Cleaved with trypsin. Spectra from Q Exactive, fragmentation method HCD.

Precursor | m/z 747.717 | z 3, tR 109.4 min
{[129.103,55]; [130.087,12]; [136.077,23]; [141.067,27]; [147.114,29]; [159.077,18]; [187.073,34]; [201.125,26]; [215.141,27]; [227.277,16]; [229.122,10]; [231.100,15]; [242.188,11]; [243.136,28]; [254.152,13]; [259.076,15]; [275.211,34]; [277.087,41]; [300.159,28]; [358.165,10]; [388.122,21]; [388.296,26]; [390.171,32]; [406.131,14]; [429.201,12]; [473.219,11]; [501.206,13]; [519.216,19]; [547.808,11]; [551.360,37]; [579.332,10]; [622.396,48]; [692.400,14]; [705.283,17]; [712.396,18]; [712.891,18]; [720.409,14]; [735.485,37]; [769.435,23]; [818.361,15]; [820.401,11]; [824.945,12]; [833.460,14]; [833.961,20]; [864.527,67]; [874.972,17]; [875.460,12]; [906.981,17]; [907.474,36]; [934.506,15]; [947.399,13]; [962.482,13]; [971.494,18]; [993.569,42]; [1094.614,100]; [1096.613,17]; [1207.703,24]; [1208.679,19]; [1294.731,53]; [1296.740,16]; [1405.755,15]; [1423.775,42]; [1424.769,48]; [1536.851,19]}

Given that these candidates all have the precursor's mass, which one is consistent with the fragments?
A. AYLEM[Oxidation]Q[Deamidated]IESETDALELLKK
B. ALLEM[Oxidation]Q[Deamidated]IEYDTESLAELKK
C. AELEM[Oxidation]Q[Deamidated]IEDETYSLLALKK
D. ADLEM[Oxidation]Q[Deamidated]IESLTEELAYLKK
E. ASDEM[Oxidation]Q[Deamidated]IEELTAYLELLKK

D, ADLEM[Oxidation]Q[Deamidated]IESLTEELAYLKK. Matched b and y ions by option: 3 for A, 3 for B, 3 for C, 24 for D and 4 for E.

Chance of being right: 98%
Ion assignments:
  129.103 y1-H2O
  130.087 y1-NH3
  136.077 imm(Y)
  147.114 y1
  159.077 a2
  187.073 b2
  201.125 SL internal
  215.141 LT internal
  229.122 DL internal
  231.100 TE internal
  242.188 LK internal
  243.136 LE internal
  259.076 EM[Oxidation]-H2O internal
  275.211 y2
  277.087 EM[Oxidation] internal
  300.159 b3
  358.165 DLE internal
  388.122 EM[Oxidation]Q[Deamidated]-H2O internal
  388.296 y3
  390.171 LEM[Oxidation] internal
  406.131 EM[Oxidation]Q[Deamidated] internal
  429.201 b4
  519.216 LEM[Oxidation]Q[Deamidated] internal
  547.808 y9^2
  551.360 y4
  622.396 y5
  705.283 b6
  712.396 y12^2
  712.891 y12^2 isotope
  735.485 y6
  818.361 b7
  824.945 y14-NH3^2
  833.460 y14^2
  833.961 y14^2 isotope
  864.527 y7
  874.972 y15-CH4SO^2
  906.981 y15^2
  947.399 b8
  962.482 y16-H2O^2
  971.494 y16^2
  993.569 y8
  1094.614 y9
  1207.703 y10
  1294.731 y11
  1405.755 y12-H2O
  1423.775 y12
  1424.769 y12 isotope
  1536.851 y13